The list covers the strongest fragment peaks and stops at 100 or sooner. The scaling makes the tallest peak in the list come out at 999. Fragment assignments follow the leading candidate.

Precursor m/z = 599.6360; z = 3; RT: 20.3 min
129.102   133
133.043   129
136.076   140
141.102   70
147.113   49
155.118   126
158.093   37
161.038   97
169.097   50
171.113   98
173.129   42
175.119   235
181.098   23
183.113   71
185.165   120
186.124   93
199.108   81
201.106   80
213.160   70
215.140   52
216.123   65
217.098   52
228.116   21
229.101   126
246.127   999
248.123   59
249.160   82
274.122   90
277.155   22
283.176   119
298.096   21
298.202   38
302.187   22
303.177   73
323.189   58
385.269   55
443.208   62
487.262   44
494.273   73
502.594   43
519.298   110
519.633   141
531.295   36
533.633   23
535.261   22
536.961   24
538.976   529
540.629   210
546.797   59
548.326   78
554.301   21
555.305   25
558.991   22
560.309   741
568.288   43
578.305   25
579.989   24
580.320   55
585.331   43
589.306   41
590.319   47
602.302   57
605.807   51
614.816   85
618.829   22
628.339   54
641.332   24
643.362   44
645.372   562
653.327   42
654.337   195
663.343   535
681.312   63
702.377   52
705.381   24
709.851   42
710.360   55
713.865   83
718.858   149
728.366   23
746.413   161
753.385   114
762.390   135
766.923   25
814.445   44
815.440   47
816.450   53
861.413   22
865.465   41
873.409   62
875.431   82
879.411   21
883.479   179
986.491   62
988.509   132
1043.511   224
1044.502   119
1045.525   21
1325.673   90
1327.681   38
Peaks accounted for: y1 +R (175.12) | y4 +PLY (548.33) | y5 +P (645.37) | y5++ (323.19) | y6 +T (746.41) | y7 +H (883.48) | y8 +C(+57.02) (1043.51) | y9++ +K(+57.02) (614.82) | y10 +P (1325.67) | y10++ (663.34) | y11++ +T (713.87) | y12++ +P (762.39) | b2 +C(+57.02)L (274.12) | y1-NH3 (158.09) | y4-NH3 (531.30) | y5-NH3 (628.34) | y7-H2O (865.47) | y9-H2O++ (605.81) | y10-H2O++ (654.34) | y12-H2O++ (753.39) | a1 (133.04) | a2 (246.13) | internal-PT-CO (171.11) | internal-PT-H2O (181.10) | internal-PT (199.11) | internal-LY-CO (249.16) | internal-LY (277.16) | internal-PK(+57.02) (283.18) | internal-C(+57.02)H (298.10) | internal-PK(+57.02)C(+57.02) (443.21) | internal-PK(+57.02)C(+57.02)HT (681.31) | imm(Y) (136.08)
Candidate peptides:
* C(+57.02)LPTPK(+57.02)C(+57.02)HTPPLYR - 0.90
Modifications: carbamidomethylation on C1, carbamidomethylation on K6 and carbamidomethylation on C7
Calculated monoisotopic mass: 1795.8862 Da
Precursor error: -0.0 ppm
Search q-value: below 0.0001
From protein: Large ribosomal subunit protein eL20 (RPL18A, Q02543)
Organism: Homo sapiens

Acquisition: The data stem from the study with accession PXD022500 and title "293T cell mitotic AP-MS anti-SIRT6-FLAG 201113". Organism: Homo sapiens. Sample details: strain: HEK293T; material: cells; treatment: paclitaxel (mitotic arrest); time: mitosis; medium: DMEM with 10% fetal bovine serum; extract: anti-FLAG immunoprecipitation, in-gel digest. Digestion was done with trypsin. The instrument in this experiment was Q Exactive HF; ions were fragmented by HCD.